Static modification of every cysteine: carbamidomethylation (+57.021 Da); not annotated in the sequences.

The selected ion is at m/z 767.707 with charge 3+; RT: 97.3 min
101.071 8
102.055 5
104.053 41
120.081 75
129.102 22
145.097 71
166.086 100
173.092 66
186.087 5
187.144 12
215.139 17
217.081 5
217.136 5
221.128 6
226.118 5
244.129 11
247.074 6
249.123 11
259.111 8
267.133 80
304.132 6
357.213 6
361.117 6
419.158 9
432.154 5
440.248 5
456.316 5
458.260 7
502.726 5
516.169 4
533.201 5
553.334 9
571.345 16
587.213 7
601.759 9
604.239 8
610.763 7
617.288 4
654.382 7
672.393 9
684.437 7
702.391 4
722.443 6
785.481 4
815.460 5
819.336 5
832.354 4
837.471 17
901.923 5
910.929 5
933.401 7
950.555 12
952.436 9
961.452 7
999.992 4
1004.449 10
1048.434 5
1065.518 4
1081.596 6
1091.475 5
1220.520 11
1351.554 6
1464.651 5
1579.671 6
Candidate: TAMDNASKNASEMIDKLTLTF, 99%
Calculated monoisotopic mass: 2300.1028 Da
Explained intensity: 81%
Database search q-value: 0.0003
Measured neutral mass: 2300.099 Da
Peptide ends: one end was not made by the enzyme
Ions assigned:
  102.055 imm(E)
  104.053 imm(M)
  120.081 imm(F)
  145.097 a2
  166.086 y1
  173.092 b2
  186.087 NA internal
  187.144 LT-CO internal
  215.139 LT internal
  217.081 SE internal
  244.129 DK internal
  247.074 MD internal
  249.123 y2-H2O
  267.133 y2
  304.132 b3
  357.213 IDK internal
  361.117 MDN internal
  419.158 b4
  432.154 AMDN internal
  456.316 KLTL internal
  458.260 DKLT internal
  502.726 b10(2+)
  533.201 b5
  587.213 b6-NH3
  601.759 b12-H2O(2+)
  604.239 b6
  610.763 b12(2+)
  722.443 y6
  837.471 y7
  901.923 b17-H2O(2+)
  910.929 b17(2+)
  933.401 b9
  950.555 y8
  961.452 b18(2+)
  1004.449 b10
  1081.596 y9
  1091.475 b11
  1220.520 b12
  1351.554 b13
  1464.651 b14
  1579.671 b15

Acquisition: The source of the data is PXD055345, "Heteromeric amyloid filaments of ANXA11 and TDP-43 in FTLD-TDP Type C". Organism(s): Homo sapiens. Recorded for this sample: material: prefrontal cortex, sarkosyl-insoluble filament extract; clinical group: FTLD-TDP type C; extract: sarkosyl-insoluble, chymotrypsin digest; fraction: 2. The proteins had been digested by chymotrypsin. These are HCD spectra acquired on Q Exactive Plus.